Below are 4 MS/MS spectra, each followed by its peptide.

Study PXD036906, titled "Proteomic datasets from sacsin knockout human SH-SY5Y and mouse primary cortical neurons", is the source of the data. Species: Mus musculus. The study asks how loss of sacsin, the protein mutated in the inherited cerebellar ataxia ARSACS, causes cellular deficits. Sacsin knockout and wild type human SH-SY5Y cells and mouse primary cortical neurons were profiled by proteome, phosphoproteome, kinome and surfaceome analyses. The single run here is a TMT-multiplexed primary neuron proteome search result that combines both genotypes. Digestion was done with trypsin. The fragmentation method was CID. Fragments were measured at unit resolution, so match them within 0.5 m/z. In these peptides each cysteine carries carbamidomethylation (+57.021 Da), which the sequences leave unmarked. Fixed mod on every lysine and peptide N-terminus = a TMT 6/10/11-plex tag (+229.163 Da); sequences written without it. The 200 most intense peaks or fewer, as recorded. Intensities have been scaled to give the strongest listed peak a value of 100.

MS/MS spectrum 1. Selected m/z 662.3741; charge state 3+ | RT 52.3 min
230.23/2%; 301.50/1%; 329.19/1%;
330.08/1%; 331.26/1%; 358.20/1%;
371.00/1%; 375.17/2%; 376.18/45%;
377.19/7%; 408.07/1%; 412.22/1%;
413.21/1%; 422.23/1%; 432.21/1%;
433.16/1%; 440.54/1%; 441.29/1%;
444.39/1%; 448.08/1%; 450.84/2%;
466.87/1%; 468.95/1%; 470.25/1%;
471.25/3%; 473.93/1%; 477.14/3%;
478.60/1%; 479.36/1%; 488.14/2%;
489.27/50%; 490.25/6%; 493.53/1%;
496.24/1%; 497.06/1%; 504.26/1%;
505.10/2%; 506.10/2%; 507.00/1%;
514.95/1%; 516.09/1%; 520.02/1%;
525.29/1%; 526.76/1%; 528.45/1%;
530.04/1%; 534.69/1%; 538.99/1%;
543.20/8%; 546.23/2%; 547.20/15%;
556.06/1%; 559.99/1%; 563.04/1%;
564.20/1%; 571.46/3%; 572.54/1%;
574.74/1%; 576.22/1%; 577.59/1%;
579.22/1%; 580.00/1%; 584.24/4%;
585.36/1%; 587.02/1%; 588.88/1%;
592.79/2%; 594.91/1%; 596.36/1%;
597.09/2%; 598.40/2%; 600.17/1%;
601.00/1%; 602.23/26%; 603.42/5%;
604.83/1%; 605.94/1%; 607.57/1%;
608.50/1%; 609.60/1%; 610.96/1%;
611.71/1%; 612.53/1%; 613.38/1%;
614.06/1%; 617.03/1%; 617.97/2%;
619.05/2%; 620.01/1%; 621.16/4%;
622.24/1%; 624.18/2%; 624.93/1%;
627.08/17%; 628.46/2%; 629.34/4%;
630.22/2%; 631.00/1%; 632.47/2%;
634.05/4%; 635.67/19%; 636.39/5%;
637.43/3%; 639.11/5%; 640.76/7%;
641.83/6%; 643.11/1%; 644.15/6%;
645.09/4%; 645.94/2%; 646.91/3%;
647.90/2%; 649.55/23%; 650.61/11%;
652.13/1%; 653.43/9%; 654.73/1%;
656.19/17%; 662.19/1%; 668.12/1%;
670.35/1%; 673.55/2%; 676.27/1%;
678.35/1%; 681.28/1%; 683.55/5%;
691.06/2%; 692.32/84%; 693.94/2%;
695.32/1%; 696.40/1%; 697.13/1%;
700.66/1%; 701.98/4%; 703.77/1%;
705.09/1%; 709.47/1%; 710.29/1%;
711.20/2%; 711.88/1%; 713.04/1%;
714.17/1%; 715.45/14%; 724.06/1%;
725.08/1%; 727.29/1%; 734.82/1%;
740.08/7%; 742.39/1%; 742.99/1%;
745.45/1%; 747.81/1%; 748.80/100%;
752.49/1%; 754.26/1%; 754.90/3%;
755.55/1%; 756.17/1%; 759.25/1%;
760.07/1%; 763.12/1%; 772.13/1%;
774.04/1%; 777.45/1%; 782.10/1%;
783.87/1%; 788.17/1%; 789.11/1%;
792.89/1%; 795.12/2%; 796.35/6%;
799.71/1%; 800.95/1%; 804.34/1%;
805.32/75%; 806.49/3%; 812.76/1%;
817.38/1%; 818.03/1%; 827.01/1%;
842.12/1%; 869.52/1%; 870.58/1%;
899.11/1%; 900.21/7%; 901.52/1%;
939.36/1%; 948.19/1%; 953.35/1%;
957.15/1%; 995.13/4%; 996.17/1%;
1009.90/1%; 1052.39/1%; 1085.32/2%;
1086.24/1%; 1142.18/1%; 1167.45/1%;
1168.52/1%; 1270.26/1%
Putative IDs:
  SDGPEGQGQGQLLIK | very high
Precursor neutral mass: 1984.100 Da
Fragment annotation: 376.18 [y1] | 377.19 [y1 isotope] | 489.27 [y2 or b3] | 543.20 [b9++ or y8++] | 602.23 [y3] | 603.42 [y3 isotope] | 635.67 [b11++ or y10++] | 656.19 [parent-H2O+++] | 692.32 [b12++] | 715.45 [y4] | 748.80 [b13++ or y12++] | 796.35 [b14-H2O++] | 805.32 [b14++] | 900.21 [b7] | 1085.32 [b9] | 1086.24 [b9 isotope]

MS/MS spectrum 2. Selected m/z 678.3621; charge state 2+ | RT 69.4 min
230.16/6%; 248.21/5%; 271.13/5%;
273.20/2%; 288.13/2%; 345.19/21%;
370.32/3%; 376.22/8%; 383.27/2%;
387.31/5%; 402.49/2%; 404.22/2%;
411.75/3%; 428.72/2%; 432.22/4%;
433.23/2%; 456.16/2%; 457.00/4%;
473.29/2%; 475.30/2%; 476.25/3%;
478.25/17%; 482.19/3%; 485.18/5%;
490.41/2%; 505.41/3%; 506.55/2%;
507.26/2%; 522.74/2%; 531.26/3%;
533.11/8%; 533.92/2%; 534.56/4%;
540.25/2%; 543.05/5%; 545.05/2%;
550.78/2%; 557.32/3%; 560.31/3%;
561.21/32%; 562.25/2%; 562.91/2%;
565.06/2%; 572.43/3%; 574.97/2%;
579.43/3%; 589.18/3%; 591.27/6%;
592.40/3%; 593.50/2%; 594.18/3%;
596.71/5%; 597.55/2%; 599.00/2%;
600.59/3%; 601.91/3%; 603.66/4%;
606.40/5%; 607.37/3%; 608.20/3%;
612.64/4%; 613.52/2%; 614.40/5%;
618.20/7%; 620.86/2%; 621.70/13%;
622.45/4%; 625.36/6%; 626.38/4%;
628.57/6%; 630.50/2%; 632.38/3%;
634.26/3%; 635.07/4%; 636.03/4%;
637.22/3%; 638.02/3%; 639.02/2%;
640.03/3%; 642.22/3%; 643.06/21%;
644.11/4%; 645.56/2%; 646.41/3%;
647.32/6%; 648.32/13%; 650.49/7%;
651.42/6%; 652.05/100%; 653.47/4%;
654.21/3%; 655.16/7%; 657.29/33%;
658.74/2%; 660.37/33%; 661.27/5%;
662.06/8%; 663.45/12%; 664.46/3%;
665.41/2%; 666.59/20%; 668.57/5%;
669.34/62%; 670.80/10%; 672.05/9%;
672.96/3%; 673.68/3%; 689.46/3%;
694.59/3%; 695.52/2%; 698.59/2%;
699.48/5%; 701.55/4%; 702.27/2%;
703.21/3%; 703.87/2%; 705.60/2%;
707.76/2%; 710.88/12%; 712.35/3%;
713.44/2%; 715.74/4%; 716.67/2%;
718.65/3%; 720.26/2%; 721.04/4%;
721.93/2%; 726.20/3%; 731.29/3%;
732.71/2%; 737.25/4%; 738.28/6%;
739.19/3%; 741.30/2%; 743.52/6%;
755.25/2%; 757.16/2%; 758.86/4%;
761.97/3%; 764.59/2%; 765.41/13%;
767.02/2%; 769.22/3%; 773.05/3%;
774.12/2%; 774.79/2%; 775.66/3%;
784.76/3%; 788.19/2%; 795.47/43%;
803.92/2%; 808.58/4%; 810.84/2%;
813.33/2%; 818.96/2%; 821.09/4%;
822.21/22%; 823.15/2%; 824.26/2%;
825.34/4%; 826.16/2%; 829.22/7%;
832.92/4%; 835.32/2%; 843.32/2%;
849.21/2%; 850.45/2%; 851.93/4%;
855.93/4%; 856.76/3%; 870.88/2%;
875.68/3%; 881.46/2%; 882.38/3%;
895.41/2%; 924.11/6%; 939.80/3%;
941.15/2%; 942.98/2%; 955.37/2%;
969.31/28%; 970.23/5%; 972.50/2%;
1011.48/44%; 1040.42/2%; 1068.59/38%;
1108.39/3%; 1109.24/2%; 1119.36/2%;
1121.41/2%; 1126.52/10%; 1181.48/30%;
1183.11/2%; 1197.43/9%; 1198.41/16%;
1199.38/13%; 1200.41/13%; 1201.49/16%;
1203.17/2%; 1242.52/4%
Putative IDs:
  DSEGFGFVLR | very high
Precursor neutral mass: 1354.710 Da
Fragment annotation: 288.13 [y2] | 345.19 [b1] | 387.31 [y3] | 404.22 [a2] | 432.22 [b2] | 533.11 [a3] | 561.21 [b3] | 562.25 [b3 isotope] | 618.20 [b4] | 669.34 [parent-H2O++] | 765.41 [b5] | 795.47 [y7] | 822.21 [b6] | 823.15 [b6 isotope] | 969.31 [b7] | 970.23 [b7 isotope] | 1011.48 [y9] | 1068.59 [b8] | 1181.48 [b9]

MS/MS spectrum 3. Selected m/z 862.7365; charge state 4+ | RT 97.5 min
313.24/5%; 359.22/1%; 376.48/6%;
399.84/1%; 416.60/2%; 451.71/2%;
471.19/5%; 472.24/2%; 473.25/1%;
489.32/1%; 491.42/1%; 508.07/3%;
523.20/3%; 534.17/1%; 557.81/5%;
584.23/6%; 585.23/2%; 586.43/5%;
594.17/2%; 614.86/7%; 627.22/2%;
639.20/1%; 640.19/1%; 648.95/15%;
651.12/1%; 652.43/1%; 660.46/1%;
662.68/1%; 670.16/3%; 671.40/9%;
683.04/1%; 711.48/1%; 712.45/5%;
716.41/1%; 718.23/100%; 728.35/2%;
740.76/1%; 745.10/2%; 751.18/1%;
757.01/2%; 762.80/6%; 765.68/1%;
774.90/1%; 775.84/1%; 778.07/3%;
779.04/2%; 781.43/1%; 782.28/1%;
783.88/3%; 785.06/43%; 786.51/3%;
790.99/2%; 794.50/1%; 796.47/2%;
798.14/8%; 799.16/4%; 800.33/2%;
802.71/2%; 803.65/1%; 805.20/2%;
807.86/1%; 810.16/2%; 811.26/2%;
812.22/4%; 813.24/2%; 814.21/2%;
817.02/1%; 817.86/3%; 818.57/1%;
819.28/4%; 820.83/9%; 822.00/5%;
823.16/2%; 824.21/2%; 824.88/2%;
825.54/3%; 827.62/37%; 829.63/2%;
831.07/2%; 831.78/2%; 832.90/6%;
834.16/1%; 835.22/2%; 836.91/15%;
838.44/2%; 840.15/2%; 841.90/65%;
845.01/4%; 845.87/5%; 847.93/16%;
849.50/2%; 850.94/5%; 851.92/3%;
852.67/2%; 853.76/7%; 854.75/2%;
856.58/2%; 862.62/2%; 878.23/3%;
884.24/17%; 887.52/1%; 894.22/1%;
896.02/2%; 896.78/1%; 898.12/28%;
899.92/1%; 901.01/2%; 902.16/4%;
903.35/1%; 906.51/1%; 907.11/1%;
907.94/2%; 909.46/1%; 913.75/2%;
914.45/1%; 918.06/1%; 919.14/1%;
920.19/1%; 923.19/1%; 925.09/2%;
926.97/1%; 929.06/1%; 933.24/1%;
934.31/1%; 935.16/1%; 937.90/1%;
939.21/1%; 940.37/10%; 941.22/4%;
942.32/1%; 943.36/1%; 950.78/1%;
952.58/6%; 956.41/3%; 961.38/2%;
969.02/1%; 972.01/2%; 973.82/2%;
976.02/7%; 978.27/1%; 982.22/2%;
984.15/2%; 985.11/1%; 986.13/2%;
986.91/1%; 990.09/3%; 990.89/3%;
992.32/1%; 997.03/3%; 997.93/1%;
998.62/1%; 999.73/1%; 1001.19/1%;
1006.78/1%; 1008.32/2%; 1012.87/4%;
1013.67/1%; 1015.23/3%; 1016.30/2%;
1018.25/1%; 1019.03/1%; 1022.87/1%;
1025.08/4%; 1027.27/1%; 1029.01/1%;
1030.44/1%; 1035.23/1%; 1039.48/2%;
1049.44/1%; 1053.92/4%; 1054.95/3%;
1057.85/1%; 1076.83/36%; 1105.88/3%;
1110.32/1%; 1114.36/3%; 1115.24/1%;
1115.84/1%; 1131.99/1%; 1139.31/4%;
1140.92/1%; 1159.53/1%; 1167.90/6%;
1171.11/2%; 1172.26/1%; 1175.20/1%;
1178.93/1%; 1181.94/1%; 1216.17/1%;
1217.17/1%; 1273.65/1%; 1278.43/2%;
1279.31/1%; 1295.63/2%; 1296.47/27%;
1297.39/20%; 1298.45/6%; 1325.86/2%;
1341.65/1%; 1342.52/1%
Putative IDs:
  SGECPAALVGGINLLLKPNTSVQFM(+15.99)K | very high
Precursor neutral mass: 3446.917 Da
Fragment annotation: 523.20 [y2] | 648.95 [y9++] | 671.40 [b12++] | 785.06 [b14++] | 827.62 [y10++] | 841.90 [b15++] | 884.24 [y11++ or b7-H2O] | 898.12 [b16++] | 940.37 [y12++] | 1076.83 [b17++] | 1139.31 [y16++] | 1296.47 [y9] | 1297.39 [y9 isotope] | 1325.86 [b22++]

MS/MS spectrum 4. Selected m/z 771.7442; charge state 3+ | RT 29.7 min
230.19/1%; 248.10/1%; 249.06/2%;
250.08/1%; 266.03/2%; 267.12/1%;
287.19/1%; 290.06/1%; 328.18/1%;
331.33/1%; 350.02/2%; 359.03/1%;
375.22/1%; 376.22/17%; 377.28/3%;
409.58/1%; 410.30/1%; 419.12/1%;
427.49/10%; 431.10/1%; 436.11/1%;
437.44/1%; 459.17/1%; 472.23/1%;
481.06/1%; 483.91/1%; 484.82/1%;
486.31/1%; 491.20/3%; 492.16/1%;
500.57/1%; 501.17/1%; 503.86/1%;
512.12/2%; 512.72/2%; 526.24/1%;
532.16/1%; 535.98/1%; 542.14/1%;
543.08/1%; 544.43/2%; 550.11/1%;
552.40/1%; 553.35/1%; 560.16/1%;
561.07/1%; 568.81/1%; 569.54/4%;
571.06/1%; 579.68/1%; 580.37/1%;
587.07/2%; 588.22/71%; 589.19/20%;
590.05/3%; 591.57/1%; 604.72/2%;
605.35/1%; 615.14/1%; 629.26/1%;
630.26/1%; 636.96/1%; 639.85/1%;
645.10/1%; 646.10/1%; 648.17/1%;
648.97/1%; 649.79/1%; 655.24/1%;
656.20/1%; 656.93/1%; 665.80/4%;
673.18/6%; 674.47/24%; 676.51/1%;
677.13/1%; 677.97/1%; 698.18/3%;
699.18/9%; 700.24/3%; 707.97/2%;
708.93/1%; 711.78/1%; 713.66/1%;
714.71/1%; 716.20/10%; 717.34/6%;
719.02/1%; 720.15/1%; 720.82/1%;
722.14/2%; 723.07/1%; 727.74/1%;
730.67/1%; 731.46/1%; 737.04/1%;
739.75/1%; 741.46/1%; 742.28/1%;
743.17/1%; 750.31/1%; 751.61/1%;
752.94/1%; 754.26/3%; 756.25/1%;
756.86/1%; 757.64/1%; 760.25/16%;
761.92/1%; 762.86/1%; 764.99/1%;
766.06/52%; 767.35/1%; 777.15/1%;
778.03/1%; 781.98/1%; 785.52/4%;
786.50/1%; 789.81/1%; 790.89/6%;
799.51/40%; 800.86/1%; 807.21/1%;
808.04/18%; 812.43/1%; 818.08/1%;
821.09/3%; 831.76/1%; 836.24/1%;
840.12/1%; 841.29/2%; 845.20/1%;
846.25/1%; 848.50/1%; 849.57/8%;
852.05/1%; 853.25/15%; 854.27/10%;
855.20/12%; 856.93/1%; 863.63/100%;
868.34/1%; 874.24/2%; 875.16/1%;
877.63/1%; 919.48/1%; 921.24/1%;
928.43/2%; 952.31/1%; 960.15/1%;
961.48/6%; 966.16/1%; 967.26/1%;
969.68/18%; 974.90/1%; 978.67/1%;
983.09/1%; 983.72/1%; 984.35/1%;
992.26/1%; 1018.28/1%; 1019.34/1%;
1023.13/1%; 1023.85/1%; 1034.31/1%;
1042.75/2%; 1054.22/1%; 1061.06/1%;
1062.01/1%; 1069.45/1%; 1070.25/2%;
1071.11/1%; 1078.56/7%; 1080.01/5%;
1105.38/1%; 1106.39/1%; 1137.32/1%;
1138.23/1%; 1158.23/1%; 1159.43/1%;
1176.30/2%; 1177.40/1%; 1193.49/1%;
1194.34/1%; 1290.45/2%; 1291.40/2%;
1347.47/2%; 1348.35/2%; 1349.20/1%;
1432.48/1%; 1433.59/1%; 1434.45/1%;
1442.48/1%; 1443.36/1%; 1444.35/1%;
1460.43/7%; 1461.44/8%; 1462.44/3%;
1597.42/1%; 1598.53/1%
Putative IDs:
  TQTISNSGSANGIHQPDK | very high
Precursor neutral mass: 2312.211 Da
Fragment annotation: 376.22 [y1] | 377.28 [y1 isotope] | 427.49 [y5++] | 491.20 [y2] | 492.16 [y2 isotope] | 588.22 [y3] | 589.19 [y3 isotope] | 673.18 [b4] | 674.47 [b12++] | 698.18 [y4-H2O] | 699.18 [y4-NH3] | 700.24 [y4-NH3 isotope] | 716.20 [y4] | 717.34 [y4 isotope] | 760.25 [b5] | 799.51 [b14++] | 853.25 [y5] | 854.27 [y5 isotope] | 855.20 [b15-NH3++] | 863.63 [b15++] | 874.24 [b6] | 875.16 [b6 isotope] | 961.48 [b7] | 969.68 [b17++] | 1176.30 [b10] | 1177.40 [b10 isotope] | 1460.43 [b13] | 1461.44 [b13 isotope]